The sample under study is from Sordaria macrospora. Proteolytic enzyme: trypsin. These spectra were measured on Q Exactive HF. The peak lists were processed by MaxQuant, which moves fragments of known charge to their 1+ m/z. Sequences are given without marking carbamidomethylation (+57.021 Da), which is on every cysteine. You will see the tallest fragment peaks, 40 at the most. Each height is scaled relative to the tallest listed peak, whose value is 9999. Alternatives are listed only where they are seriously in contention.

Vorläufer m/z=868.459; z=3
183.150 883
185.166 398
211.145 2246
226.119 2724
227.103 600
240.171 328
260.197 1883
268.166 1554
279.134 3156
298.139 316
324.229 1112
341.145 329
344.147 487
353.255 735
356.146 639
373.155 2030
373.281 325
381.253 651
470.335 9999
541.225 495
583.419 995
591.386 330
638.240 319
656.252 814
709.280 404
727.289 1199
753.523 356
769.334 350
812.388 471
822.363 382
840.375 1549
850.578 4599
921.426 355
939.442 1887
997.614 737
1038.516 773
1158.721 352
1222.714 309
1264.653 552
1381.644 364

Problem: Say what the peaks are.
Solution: {"y_2": 260.197, "y_3": 373.281, "y_4": 470.335, "y_5": 583.419, "y_7": 753.523, "y_8": 850.578, "y_9": 997.614, "y_11": 1222.714, "b_3": 298.139, "b_6": 541.225, "b_8": 727.289, "b_9": 840.375, "b_10": 939.442, "b_11": 1038.516, "b_14": 1381.644, "y_11-CH4SO": 1158.721, "b_8-H2O": 709.280, "b_9-H2O": 822.363, "b_10-H2O": 921.426, "int IP-CO": 183.150, "int IP": 211.145, "int PQ": 226.119, "int PE": 227.103, "int PGL": 268.166, "int LIP": 324.229, "int DPQ": 341.145, "int IDD": 344.147, "int PEE": 356.146, "int PQM(ox)": 373.155, "int PGLIPL": 591.386}

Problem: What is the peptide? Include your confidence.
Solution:
- APEEGGADIVVIDDPQM(ox)PGLIPLIK (95%)

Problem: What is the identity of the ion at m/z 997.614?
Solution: m/z 997.614, ion y_9, the last 9 residues (MPGLIPLIK), charge 1+.